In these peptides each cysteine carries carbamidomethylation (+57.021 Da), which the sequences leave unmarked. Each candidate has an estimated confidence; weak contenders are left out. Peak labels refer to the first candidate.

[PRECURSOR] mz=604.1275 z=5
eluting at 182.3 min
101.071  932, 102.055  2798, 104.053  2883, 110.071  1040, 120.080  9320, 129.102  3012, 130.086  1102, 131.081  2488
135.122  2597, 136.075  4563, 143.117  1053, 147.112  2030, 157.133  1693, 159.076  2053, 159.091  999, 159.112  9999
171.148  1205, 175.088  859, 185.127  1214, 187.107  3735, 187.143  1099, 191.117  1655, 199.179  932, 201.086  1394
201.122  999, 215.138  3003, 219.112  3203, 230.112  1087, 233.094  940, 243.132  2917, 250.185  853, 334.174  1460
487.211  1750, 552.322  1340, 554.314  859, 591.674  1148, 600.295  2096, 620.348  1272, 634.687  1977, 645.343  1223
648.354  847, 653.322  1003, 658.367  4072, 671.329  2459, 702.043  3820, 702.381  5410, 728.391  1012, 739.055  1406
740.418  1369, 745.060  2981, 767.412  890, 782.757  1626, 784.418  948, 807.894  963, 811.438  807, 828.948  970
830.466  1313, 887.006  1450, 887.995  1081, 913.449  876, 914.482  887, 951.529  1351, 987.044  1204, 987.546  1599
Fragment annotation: 147.112 [y1 +K], 830.466 [y14(2+)], 887.006 [y15(2+) +L], 591.674 [y15(3+)], 951.529 [y16(2+) +E], 634.687 [y16(3+)], 987.044 [y17(2+) +A], 658.367 [y17(3+)], 702.043 [y18(3+) +M], 745.060 [y19(3+) +E], 782.757 [y20(3+) +L], 230.112 [b2 +TQ], 487.211 [b4 +EQ], 600.295 [b5 +L], 671.329 [b6 +A], 784.418 [b7 +L], 913.449 [b8 +E], 129.102 [y1-18], 130.086 [y1-17], 653.322 [b6-18], 101.071 [imm. Q], 102.055 [imm. E], 104.053 [imm. M], 702.381 [y18(3+) iso1], 987.546 [y17(2+) iso1]
Putative IDs:
#1 TQEQLALEMAELTARISQLEMARQKK	high
Theoretical neutral mass: 3015.5845 Da; Explained intensity: 40%; Cleavages seen: 11 of 25; Source protein: Moesin (MSN, P26038); Organism: Homo sapiens; Precursor neutral mass: 3015.601 Da; Residues whose order the peaks leave open: T1-Q2, E3-Q4, T13-K25

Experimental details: This one is from Homo sapiens. The proteins underwent trypsin digestion. How were the ions fragmented? By HCD.